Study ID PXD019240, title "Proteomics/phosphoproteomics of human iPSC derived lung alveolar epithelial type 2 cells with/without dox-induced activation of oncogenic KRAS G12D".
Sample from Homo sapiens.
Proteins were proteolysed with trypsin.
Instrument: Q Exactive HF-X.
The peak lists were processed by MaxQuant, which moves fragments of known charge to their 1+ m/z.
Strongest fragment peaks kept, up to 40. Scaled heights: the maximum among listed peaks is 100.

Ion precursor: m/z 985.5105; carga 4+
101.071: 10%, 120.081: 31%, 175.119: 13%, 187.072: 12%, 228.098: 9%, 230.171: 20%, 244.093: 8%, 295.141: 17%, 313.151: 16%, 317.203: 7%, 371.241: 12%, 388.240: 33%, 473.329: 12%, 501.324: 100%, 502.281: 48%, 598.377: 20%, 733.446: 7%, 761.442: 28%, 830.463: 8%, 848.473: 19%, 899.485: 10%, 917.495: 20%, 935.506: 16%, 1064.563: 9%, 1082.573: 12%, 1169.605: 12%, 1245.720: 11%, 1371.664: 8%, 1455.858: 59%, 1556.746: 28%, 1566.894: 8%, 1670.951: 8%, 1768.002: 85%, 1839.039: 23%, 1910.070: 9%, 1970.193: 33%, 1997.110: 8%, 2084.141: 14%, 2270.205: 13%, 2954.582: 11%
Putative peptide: [TMT6plex]-SALPYSSFSSDQGLGESSAAPSQPITAVK[TMT6plex]DMPVR, 0.99
Elemental formula: C166[13C]8H278N42[15N]2O57S | Monoisotopic mass: 3938.0137 Da | Explained intensity: 92% | Bonds covered: 23 of 33 | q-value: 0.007 | Organism: Homo sapiens | Neutral mass: 3938.013 Da
Interpreted peaks: 101.07 imm(Q), 120.08 imm(F), 175.12 y1, 187.07 internal GE, 230.17 intact tag, 244.09 internal DQ, 295.14 internal PSQ-H2O, 313.15 internal PSQ, 317.20 b1, 371.24 y3, 388.24 b2, 473.33 a3, 501.32 b3, 502.28 y4, 598.38 b4, 733.45 a5, 761.44 b5, 830.46 b6-H2O, 848.47 b6, 917.50 b7-H2O, 935.51 b7, 1064.56 b8-H2O, 1082.57 b8, 1169.61 b9, 1245.72 y9, 1371.66 b11, 1455.86 y11, 1556.75 b13, 1566.89 y12-NH3, 1670.95 y13, 1768.00 y14, 1839.04 y15, 1910.07 y16, 1997.11 y17, 2084.14 y18, 2270.21 y20